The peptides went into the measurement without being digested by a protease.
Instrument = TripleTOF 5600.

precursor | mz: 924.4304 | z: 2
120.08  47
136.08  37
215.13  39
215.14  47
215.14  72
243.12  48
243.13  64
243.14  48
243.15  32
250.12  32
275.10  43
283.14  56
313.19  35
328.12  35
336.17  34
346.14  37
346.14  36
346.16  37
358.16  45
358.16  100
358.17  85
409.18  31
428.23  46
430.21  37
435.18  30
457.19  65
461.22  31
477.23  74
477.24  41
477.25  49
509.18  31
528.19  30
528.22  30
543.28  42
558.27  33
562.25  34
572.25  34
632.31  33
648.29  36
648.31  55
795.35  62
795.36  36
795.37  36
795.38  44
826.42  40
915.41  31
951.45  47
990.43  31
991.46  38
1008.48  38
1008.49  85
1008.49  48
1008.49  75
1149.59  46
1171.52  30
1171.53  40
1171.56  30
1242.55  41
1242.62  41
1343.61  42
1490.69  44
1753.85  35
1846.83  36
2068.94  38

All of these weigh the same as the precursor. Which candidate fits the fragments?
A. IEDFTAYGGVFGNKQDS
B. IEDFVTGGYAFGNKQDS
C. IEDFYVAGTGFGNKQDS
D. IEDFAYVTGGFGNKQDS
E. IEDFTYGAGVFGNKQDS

A (IEDFTAYGGVFGNKQDS). Number of matched b and y ions: 11 for A, 8 for B, 7 for C, 7 for D and 9 for E.

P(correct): 99%
Identified fragments:
120.08 F immonium
136.08 Y immonium
215.14 a2
243.13 b2
358.16 b3
477.23 y4
648.29 y6
795.36 y7
915.41 p-H2O²⁺
951.45 y9
991.46 y10-NH3
1008.48 y10
1171.53 y11
1242.55 y12
1343.61 y13
1490.69 y14